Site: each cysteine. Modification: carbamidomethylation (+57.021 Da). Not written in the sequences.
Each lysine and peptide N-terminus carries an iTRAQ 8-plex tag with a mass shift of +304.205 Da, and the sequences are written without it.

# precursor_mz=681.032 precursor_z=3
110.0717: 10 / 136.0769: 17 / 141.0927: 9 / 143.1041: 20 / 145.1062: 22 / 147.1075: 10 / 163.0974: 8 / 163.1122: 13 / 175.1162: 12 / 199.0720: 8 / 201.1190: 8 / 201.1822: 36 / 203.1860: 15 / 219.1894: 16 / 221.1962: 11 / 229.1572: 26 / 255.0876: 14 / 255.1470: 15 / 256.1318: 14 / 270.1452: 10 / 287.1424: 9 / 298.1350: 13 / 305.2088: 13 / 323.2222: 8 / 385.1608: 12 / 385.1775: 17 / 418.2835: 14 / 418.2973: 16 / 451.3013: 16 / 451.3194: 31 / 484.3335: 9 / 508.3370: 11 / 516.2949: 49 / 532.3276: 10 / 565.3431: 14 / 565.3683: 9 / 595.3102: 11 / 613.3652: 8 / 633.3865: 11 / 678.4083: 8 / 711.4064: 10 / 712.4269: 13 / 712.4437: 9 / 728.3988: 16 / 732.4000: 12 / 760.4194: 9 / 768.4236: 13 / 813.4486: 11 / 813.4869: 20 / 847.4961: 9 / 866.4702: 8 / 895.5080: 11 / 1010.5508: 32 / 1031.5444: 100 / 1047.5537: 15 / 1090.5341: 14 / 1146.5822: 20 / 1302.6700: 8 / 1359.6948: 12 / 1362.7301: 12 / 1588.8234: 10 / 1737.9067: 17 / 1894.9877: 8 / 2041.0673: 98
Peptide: INTYVN[+0.9840]FRDEVLPR
Confidence: very strong, 99%
Mods: deamidation on N6 | Cleavages seen: 8 of 13 | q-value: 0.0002 | Observed mass: 2040.074 Da | Order not shown by the fragments: N2-T3, Y4-V5, F7-R8, V11-P13
Fragment assignments: 136.0769: immonium Y, 175.1162: y1, 255.1470: y2-NH3, 418.2973: b1, 484.3335: y4, 516.2949: y8^2, 613.3652: y5, 633.3865: b3, 728.3988: y6, 866.4702: y7-H2O, 895.5080: b5, 1010.5508: b6, 1031.5444: y8, 1146.5822: y9

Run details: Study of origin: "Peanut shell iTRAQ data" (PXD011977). The specimen is from Arachis hypogaea. Sample conditions: run type: fraction series; material: shell; extract: high-pH reversed-phase peptide fraction; itraq channels: mixed treatment conditions. Proteins were cut into peptides with trypsin. For these measurements the instrument was TripleTOF 5600.